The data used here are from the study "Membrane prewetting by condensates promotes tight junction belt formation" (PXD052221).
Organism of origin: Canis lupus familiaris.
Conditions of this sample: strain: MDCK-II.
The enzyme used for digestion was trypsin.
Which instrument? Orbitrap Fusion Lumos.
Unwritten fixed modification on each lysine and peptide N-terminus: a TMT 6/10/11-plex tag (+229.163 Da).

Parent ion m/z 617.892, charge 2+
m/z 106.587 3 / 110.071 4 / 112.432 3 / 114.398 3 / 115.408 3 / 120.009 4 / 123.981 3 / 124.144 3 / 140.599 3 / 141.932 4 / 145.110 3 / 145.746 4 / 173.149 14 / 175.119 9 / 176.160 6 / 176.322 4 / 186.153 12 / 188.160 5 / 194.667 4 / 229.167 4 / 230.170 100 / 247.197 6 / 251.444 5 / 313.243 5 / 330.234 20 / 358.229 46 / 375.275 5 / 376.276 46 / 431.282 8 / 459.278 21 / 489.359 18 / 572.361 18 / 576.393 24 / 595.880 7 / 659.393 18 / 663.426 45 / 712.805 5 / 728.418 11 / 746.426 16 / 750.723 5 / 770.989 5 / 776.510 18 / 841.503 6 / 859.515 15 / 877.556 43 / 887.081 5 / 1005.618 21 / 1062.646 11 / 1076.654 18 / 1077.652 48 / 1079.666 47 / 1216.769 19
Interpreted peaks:
376.28 → y1 +K
489.36 → y2 +L
576.39 → y3 +S
663.43 → y4 +S
776.51 → y5 +L
877.56 → y6 +T
358.23 → b1 +Q
459.28 → b2 +T
572.36 → b3 +L
659.39 → b4 +S
746.43 → b5 +S
859.52 → b6 +L
728.42 → b5-H2O
841.50 → b6-H2O
330.23 → a1
431.28 → a2
230.17 → whole tag
Likeliest peptide: QTLSSLK
Confidence: near certain
Other contenders: none found
Modified residues: only the fixed ones | Calculated monoisotopic mass: 1233.7698 Da | Bond coverage: 6 of 6